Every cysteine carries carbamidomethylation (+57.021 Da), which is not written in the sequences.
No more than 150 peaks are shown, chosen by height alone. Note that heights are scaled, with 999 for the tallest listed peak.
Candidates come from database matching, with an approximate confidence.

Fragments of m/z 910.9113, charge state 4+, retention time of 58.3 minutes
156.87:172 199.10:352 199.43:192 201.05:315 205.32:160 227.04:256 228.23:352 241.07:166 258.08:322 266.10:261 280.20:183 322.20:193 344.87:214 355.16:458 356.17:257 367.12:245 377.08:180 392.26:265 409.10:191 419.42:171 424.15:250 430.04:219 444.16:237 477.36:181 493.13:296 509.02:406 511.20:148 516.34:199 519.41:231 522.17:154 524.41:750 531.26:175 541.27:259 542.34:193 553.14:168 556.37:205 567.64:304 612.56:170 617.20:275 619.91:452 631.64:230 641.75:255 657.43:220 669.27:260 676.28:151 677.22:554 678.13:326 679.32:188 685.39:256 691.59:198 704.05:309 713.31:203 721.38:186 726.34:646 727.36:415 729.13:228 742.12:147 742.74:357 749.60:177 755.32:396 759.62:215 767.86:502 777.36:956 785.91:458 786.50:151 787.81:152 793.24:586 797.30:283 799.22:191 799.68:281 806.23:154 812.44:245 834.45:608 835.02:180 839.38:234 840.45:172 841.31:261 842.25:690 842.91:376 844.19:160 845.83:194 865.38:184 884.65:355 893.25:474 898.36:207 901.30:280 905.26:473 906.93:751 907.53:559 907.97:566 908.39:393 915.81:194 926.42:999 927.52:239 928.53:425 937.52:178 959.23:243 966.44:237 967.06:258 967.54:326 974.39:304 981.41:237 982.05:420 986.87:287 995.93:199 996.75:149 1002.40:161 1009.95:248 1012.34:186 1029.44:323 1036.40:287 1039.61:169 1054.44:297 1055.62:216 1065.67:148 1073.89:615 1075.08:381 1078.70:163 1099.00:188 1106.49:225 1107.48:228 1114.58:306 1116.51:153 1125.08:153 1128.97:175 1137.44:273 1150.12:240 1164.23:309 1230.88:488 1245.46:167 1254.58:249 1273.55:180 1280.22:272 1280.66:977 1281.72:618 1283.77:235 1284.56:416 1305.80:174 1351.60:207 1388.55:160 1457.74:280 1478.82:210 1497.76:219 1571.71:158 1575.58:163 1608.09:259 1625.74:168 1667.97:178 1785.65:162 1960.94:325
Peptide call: TPVQDHRSEQSSMSIEFGQESPEQSLAMDFSR
How sure: high
Chemical formula: C151H234N44O57S2; Calculated mass: 3639.6206 Da; Precursor error: -1.2 ppm; Species: Homo sapiens
Fragment assignments: b2 at 199.10; y3++ at 205.32; b3-H2O at 280.20; y3-NH3 at 392.26; y4 at 524.41; b5 at 541.27; y6 at 726.34; b14++ at 785.91; b7 at 834.45; y7 at 839.38; b16++ at 906.93; y8 at 926.42; y8 isotope at 927.52; y9 at 1054.44; y9 isotope at 1055.62; b20++ at 1137.44; y11 at 1280.66; y11 isotope at 1281.72

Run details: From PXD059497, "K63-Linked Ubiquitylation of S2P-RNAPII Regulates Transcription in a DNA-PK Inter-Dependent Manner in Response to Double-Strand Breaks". Origin (species): Homo sapiens. Sample conditions: strain: U2OS; material: cell lysate immunoprecipitate; treatment: neocarzinostatin; time: 2 h; antibody: S2P-RNAPII; extract: immunoprecipitation, on-bead digestion. Protein digestion was performed with trypsin. Instrument used: Orbitrap Fusion Lumos. Fragmentation used: HCD. Fragments were measured at unit resolution, so match them within 0.5 m/z.